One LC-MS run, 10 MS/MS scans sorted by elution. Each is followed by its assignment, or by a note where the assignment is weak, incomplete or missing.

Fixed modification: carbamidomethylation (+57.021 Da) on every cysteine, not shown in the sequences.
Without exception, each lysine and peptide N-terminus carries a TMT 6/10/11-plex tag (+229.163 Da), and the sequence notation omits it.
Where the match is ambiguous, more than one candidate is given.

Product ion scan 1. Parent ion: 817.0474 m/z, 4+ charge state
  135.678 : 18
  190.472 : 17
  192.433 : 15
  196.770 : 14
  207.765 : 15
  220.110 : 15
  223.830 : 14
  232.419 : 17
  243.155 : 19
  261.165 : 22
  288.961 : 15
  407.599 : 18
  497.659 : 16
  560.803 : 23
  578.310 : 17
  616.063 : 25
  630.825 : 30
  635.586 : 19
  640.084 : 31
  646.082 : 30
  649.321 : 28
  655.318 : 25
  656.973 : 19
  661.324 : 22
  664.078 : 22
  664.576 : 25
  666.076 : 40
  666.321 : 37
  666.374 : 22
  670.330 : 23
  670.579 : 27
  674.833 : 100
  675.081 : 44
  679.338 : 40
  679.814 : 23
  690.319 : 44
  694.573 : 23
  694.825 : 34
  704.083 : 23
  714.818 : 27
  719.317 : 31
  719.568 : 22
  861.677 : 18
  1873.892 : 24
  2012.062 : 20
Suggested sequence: no reliable match
Measured neutral mass: 3264.160 Da

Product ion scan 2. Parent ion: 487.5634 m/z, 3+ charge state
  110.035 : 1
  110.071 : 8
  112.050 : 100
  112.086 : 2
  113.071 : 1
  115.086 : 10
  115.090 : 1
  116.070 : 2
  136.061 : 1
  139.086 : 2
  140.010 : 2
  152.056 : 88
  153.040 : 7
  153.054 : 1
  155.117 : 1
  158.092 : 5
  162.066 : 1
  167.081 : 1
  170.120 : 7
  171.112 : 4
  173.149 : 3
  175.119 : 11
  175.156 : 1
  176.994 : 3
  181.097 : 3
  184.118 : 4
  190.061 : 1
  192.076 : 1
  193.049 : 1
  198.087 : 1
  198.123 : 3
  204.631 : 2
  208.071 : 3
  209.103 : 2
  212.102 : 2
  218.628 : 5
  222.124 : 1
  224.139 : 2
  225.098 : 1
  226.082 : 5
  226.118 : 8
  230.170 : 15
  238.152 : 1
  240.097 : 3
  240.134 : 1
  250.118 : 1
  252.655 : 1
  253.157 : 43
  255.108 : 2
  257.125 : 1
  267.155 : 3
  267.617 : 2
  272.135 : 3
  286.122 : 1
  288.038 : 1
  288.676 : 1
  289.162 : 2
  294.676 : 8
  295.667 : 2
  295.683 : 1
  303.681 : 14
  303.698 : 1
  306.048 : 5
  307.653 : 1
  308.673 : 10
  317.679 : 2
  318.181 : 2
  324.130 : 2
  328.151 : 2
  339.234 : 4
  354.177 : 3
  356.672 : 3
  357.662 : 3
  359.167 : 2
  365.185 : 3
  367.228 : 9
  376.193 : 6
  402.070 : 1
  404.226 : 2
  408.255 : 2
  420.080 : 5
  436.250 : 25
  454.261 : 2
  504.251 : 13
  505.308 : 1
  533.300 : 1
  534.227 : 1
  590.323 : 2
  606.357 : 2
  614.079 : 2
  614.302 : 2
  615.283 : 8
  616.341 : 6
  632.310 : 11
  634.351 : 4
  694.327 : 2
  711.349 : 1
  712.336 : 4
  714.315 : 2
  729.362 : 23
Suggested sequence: HS[Phospho]PTPQQSNR, 0.90
Taxon: Homo sapiens | Measured neutral mass: 1459.668 Da | Residues whose order the peaks leave open: P3-T4
Peak assignments: 175.119 -> y1, 289.162 -> y2, 376.193 -> y3, 504.251 -> y4, 632.310 -> y5, 729.362 -> y6, 365.185 -> y6²⁺, 367.228 -> b1, 184.118 -> b1²⁺, 534.227 -> b2, 267.617 -> b2²⁺, 158.092 -> y1-NH3, 272.135 -> y2-NH3, 359.167 -> y3-NH3, 614.302 -> y5-H2O, 615.283 -> y5-NH3, 307.653 -> y5-H2O²⁺, 711.349 -> y6-H2O, 712.336 -> y6-NH3, 356.672 -> y6-NH3²⁺, 436.250 -> b2-H3PO4, 218.628 -> b2-H3PO4²⁺, 533.300 -> b3-H3PO4, 267.155 -> b3-H3PO4²⁺, 634.351 -> b4-H3PO4, 714.315 -> b4-H2O, 317.679 -> b4-H3PO4²⁺, 357.662 -> b4-H2O²⁺, 339.234 -> a1, 354.177 -> internal PQQ, 110.071 -> imm(H), 112.086 -> imm(R-NH3), 230.170 -> cleaved tag

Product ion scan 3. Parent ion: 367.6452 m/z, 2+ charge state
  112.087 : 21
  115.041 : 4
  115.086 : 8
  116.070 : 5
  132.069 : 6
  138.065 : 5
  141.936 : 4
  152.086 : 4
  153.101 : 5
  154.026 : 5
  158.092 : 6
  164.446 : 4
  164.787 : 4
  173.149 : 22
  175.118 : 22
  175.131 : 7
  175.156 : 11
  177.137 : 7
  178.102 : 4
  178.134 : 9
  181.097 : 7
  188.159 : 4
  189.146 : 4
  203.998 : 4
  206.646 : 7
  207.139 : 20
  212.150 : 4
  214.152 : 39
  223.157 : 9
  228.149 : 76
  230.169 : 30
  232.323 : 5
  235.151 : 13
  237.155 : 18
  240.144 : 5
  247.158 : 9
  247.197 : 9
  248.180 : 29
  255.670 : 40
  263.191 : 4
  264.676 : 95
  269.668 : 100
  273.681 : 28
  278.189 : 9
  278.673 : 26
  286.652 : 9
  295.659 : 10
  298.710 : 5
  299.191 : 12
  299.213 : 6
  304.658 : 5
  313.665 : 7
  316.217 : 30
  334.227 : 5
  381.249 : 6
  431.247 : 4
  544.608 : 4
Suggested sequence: unknown
Measured neutral mass: 733.276 Da

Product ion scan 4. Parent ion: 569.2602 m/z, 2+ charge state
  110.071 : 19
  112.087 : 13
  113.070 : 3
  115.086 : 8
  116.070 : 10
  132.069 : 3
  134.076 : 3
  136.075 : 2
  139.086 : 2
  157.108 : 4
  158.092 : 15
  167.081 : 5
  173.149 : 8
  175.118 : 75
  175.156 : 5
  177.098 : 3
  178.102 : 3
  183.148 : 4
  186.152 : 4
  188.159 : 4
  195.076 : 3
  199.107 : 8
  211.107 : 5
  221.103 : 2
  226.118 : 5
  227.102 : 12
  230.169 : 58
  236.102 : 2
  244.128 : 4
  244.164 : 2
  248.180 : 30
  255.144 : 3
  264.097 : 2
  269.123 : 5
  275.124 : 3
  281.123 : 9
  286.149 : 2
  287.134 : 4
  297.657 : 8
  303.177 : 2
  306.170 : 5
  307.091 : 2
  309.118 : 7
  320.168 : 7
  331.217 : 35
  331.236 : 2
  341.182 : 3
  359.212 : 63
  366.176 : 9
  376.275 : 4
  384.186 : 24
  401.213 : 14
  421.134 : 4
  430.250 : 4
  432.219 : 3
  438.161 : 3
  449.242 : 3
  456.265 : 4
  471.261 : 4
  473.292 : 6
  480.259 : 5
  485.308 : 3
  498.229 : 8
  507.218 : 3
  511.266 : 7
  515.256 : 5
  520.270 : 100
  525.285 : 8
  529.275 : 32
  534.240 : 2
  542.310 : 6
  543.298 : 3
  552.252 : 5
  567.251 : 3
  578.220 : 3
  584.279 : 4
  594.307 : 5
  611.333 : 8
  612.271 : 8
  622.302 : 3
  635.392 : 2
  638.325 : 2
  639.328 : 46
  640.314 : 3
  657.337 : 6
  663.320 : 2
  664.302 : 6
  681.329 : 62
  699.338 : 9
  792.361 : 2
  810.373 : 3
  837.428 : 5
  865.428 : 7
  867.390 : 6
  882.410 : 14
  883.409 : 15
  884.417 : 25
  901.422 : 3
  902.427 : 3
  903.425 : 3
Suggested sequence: EPS[Phospho]NPER, 0.85
Taxon: Homo sapiens | Measured neutral mass: 1136.506 Da | Residues whose order the peaks leave open: P5-E6
Peak assignments: 175.118 -> y1, 401.213 -> y3, 515.256 -> y4, 359.212 -> b1, 456.265 -> b2, 157.108 -> y1-H2O, 158.092 -> y1-NH3, 286.149 -> y2-H2O, 287.134 -> y2-NH3, 384.186 -> y3-NH3, 498.229 -> y4-NH3, 584.279 -> y5-H3PO4, 681.329 -> y6-H3PO4, 525.285 -> b3-H3PO4, 639.328 -> b4-H3PO4, 865.428 -> b6-H3PO4, 331.217 -> a1, 520.270 -> p-H3PO4²⁺, 199.107 -> internal PE-CO, 227.102 -> internal PE, 112.087 -> imm(R-NH3), 230.169 -> cleaved tag

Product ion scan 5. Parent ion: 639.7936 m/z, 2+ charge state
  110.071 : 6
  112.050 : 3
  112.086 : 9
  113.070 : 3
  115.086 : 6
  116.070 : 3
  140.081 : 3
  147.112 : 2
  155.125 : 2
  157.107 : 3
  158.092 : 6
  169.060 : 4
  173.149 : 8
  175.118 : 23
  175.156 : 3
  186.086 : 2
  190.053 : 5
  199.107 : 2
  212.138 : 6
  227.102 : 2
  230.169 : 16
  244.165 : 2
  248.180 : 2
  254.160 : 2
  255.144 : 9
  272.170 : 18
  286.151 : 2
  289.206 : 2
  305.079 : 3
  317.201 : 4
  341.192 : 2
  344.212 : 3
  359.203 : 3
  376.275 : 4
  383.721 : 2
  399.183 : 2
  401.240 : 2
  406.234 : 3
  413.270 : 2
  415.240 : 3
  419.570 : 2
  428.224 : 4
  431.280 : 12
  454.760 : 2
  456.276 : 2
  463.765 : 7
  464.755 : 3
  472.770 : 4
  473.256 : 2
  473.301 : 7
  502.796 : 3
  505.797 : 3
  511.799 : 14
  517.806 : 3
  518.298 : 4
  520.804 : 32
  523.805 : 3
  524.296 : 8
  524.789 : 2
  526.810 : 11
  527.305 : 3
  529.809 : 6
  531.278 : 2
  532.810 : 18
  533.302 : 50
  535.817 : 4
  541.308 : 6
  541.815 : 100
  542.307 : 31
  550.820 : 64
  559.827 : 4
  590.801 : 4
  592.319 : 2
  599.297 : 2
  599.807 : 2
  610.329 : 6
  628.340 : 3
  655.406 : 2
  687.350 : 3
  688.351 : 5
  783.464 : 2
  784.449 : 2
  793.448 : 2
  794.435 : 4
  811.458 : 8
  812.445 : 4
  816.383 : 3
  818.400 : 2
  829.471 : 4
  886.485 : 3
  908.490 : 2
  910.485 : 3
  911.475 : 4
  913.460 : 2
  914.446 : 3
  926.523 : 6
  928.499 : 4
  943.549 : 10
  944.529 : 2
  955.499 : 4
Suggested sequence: SRS[Phospho]LSS[Phospho]PR, 0.60; SRS[Phospho]LS[Phospho]SPR, 0.25
Same sequence; the site is what is uncertain.
Taxon: Homo sapiens | Measured neutral mass: 1277.573 Da
Peak assignments (top candidate): 175.118 -> y1, 272.170 -> y2, 317.201 -> b1, 473.301 -> b2, 157.107 -> y1-H2O, 158.092 -> y1-NH3, 254.160 -> y2-H2O, 255.144 -> y2-NH3, 341.192 -> y3-H3PO4, 428.224 -> y4-H3PO4, 541.308 -> y5-H3PO4, 456.276 -> b2-NH3, 655.406 -> b4-H3PO4, 289.206 -> a1, 590.801 -> p-H3PO4²⁺, 112.086 -> imm(R-NH3), 230.169 -> cleaved tag

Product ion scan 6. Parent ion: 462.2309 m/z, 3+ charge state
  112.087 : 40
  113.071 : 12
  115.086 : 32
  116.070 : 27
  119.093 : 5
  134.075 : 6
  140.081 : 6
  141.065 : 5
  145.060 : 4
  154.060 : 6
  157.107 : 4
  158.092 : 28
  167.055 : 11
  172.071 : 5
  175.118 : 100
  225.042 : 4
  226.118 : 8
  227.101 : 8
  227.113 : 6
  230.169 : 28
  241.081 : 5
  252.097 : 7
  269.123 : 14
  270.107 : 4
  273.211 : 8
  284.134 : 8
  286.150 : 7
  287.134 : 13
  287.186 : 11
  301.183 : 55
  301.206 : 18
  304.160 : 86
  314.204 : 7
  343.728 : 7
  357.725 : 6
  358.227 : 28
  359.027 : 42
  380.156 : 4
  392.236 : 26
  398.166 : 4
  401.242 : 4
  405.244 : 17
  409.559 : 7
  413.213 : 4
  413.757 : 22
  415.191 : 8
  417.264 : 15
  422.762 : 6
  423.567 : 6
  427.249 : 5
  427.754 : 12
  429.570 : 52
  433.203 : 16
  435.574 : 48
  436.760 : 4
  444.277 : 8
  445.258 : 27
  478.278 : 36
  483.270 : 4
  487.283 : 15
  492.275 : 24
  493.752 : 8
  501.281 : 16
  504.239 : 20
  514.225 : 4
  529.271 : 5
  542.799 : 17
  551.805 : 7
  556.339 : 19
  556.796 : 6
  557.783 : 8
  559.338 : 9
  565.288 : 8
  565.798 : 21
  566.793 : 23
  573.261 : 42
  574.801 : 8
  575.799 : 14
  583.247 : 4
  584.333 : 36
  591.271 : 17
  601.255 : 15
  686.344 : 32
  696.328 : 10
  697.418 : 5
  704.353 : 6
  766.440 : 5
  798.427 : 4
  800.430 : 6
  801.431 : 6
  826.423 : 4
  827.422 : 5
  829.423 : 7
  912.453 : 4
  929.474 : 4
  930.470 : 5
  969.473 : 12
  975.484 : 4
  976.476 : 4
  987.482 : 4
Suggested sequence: AGSRLS[Phospho]AEER, 0.99
Taxon: Homo sapiens | Measured neutral mass: 1383.671 Da | Residues whose order the peaks leave open: none
Peak assignments: 175.118 -> y1, 304.160 -> y2, 433.203 -> y3, 504.239 -> y4, 514.225 -> y8²⁺, 301.206 -> b1, 358.227 -> b2, 445.258 -> b3, 301.183 -> b4²⁺, 357.725 -> b5²⁺, 157.107 -> y1-H2O, 158.092 -> y1-NH3, 286.150 -> y2-H2O, 287.134 -> y2-NH3, 415.191 -> y3-H2O, 573.261 -> y5-H3PO4, 686.344 -> y6-H3PO4, 929.474 -> y8-H3PO4, 493.752 -> y9-H3PO4²⁺, 427.249 -> b3-H2O, 584.333 -> b4-NH3, 697.418 -> b5-NH3, 392.236 -> b6-H3PO4²⁺, 427.754 -> b7-H3PO4²⁺, 492.275 -> b8-H3PO4²⁺, 556.796 -> b9-H3PO4²⁺, 273.211 -> a1, 417.264 -> a3, 429.570 -> p-H3PO4³⁺, 145.060 -> internal GS, 112.087 -> imm(R-NH3), 230.169 -> cleaved tag

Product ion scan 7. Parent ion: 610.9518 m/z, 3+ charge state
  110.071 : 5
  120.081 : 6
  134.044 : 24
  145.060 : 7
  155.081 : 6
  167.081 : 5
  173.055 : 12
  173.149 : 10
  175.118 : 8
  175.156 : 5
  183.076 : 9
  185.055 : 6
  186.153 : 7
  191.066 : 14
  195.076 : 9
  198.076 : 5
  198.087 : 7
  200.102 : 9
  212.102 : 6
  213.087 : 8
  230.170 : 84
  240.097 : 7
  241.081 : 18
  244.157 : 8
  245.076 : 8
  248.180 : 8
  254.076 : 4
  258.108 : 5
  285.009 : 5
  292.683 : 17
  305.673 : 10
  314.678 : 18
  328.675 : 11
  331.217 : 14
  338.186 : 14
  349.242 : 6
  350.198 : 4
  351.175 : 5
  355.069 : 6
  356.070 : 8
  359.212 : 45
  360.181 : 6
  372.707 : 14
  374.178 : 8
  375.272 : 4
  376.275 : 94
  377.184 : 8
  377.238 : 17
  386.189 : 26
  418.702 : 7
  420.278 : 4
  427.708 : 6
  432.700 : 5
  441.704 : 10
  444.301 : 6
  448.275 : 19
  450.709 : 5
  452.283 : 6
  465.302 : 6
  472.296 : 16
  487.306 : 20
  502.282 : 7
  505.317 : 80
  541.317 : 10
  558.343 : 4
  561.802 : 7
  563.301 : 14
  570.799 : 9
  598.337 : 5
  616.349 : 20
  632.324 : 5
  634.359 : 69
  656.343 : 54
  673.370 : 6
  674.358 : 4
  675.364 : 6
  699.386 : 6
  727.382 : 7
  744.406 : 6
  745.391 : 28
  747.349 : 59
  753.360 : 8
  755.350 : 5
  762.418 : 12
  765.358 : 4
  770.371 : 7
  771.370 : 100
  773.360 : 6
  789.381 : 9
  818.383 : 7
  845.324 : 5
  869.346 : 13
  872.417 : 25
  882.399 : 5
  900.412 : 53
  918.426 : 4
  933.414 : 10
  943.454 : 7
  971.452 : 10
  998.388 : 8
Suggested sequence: no peptide assigned
Measured neutral mass: 1829.834 Da

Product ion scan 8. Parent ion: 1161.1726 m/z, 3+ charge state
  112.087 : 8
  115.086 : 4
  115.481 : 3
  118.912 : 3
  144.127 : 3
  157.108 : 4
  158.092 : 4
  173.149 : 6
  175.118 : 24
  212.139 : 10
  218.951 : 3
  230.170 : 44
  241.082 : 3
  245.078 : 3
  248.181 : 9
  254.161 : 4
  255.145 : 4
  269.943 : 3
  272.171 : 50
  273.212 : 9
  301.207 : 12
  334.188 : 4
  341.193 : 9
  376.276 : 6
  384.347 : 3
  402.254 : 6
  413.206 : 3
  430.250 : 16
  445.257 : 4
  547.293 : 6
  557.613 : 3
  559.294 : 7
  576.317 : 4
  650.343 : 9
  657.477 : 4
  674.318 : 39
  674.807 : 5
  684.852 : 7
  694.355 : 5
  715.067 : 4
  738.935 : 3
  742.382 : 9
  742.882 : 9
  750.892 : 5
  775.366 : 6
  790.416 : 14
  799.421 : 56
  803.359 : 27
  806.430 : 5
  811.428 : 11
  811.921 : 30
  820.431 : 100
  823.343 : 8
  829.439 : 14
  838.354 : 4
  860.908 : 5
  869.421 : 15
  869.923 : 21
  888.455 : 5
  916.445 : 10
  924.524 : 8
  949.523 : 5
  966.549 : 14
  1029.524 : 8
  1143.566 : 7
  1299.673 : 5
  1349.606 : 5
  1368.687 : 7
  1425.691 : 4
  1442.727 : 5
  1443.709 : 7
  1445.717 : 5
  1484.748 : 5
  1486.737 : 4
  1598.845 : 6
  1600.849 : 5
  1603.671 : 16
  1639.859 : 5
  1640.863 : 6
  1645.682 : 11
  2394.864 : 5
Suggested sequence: unknown
Measured neutral mass: 3480.496 Da

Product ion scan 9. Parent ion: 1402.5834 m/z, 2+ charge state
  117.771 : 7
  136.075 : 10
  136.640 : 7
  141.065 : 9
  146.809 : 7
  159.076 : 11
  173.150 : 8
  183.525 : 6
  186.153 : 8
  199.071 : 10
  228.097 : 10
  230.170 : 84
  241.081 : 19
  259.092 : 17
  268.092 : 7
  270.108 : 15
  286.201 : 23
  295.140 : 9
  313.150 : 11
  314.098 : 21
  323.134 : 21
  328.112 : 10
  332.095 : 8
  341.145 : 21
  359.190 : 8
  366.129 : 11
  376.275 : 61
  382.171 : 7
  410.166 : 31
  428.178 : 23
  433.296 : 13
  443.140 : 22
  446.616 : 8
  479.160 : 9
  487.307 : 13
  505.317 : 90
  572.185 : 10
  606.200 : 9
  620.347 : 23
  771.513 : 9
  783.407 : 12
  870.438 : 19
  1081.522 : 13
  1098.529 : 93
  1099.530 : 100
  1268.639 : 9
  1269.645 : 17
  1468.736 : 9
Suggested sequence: none found
Measured neutral mass: 2803.152 Da

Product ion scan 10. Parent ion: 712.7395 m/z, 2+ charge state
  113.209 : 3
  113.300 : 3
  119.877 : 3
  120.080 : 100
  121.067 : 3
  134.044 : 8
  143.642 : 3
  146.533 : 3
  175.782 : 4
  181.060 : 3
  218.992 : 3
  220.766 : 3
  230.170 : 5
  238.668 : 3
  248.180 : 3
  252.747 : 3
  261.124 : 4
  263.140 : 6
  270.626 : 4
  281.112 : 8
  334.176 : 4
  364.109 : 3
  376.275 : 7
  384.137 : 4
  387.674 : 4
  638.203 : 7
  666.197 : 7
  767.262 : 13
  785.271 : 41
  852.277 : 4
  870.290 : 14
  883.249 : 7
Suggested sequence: not identified
Measured neutral mass: 1423.464 Da

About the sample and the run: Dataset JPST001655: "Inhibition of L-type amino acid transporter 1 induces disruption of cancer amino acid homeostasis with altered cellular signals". Sample species: Homo sapiens. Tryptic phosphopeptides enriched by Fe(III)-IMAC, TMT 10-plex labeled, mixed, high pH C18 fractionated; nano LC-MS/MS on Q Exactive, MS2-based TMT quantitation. Sample conditions: material: biliary tract cancer cells; strain: KKU-100; time: 15 min; extract: Fe(III)-IMAC phosphopeptide enrichment. Protease used: trypsin. The instrument used was Q Exactive.